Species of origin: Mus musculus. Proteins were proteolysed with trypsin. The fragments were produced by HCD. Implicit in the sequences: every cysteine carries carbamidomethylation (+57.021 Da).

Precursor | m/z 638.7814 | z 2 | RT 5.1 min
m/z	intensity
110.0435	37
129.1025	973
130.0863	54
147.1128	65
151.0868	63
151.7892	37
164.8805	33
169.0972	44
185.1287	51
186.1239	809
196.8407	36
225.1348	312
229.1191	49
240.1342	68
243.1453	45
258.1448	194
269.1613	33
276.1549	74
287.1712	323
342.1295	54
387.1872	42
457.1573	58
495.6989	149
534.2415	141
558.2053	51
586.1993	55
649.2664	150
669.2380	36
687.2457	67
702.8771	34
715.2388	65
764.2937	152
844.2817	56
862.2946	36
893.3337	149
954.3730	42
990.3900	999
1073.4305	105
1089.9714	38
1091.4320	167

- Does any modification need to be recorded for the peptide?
  The answer is no.

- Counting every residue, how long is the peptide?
  It contains 11 residues.

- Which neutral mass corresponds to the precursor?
  1275.548 Da; that is (m/z − 1.00728) times 2.

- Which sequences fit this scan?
  1. GKTPEDDEEEK, 99%

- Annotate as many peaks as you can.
  147.1128 → y1
276.1549 → y2
534.2415 → y4
649.2664 → y5
764.2937 → y6
893.3337 → y7
990.3900 → y8
495.6989 → y8^2
1091.4320 → y9
186.1239 → b2
287.1712 → b3
129.1025 → y1-H2O
130.0863 → y1-NH3
258.1448 → y2-H2O
387.1872 → y3-H2O
1073.4305 → y9-H2O
169.0972 → b2-NH3
269.1613 → b3-H2O
342.1295 → int(PED)
457.1573 → int(PEDD)
586.1993 → int(PEDDE)
715.2388 → int(PEDDEE)

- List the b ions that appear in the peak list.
  b2 and b3.

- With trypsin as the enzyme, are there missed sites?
  Count: 1. Location: after K2.

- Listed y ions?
  y1, y2, y4, y5, y6, y7, y8 and y9.